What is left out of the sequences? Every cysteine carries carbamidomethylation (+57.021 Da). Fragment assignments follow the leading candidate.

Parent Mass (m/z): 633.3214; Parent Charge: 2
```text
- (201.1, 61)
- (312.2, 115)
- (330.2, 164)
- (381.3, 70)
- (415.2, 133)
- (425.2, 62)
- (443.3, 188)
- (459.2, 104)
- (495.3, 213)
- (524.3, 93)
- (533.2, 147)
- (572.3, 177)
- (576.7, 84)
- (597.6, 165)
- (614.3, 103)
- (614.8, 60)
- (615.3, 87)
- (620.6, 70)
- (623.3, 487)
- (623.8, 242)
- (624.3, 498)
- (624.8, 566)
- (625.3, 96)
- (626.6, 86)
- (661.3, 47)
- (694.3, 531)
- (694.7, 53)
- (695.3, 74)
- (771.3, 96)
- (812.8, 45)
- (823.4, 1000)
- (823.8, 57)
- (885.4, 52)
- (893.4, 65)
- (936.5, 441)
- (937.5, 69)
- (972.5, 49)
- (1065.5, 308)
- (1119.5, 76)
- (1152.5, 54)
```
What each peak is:
y(3) +SFK	381.3
y(4) +N	495.3
y(5) +Q	623.3
y(6) +A	694.3
y(7) +E	823.4
y(8) +I	936.5
y(9) +E	1065.5
y(9)^2	533.2
y(10) +S	1152.5
y(10)^2	576.7
b(2) +LS	201.1
b(3) +E	330.2
b(4) +I	443.3
b(5) +E	572.3
b(7) +AQ	771.3
b(8) +N	885.4
b(9) +S	972.5
b(10) +F	1119.5
y(9)-H2O^2	524.3
b(3)-H2O	312.2
b(4)-H2O	425.2
a(4)	415.2
parent-H2O^2	624.8
y(8) M+1	937.5
Proposed peptide: LSEIEAQNSFK (confident, 99%)
Elemental formula: C55H88N14O20; Calculated mass: 1264.6299 Da; Precursor error: -1.3 ppm; Cleavages seen: 10 of 10; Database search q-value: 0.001; Measured neutral mass: 1264.628 Da

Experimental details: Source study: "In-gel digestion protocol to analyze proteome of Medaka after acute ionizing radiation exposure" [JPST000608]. Digested with trypsin. Fragment m/z values are accurate only to about 0.5.